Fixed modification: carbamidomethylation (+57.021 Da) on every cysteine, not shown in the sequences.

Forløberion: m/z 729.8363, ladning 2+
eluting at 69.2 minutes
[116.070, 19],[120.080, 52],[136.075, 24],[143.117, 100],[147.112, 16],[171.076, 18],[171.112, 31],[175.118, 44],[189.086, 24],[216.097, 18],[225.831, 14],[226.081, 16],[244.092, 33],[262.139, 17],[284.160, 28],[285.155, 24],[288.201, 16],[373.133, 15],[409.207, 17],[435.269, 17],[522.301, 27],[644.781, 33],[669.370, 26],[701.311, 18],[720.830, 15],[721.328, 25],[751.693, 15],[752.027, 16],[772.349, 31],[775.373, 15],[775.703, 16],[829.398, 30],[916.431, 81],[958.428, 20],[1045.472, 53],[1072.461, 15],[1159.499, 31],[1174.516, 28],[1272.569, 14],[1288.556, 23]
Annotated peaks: [(175.118, "y(1)"), (288.201, "y(2)"), (435.269, "y(3)"), (522.301, "y(4)"), (669.370, "y(5)"), (829.398, "y(6)"), (916.431, "y(7)"), (1045.472, "y(8)"), (1174.516, "y(9)"), (1288.556, "y(10)"), (644.781, "y(10)++"), (171.112, "b(2)"), (285.155, "b(3)"), (143.117, "a(2)"), (720.830, "parent-H2O++"), (721.328, "parent-NH3++"), (216.097, "int NE-CO"), (226.081, "int NE-H2O"), (244.092, "int NE"), (373.133, "int NEE"), (120.080, "imm F")]
Sequence: GINEESCFSFLR
Confidence in the match: very high
Modifications: only the fixed ones
Formula: C63H95N17O21S
Explained intensity: 66%
Cleavages seen: 10 of 11
Species: Homo sapiens
Precursor neutral mass: 1457.658 Da
Residues whose order the peaks leave open: G1-I2

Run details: Biological source: Homo sapiens. Experimental condition: strain: Expi293F; material: purified recombinant PBAF complex bound to acetylated nucleosome; treatment: DSS cross-linking with ADP-BeF3. Digestion was done with trypsin. Data were collected with HCD fragmentation on Q Exactive.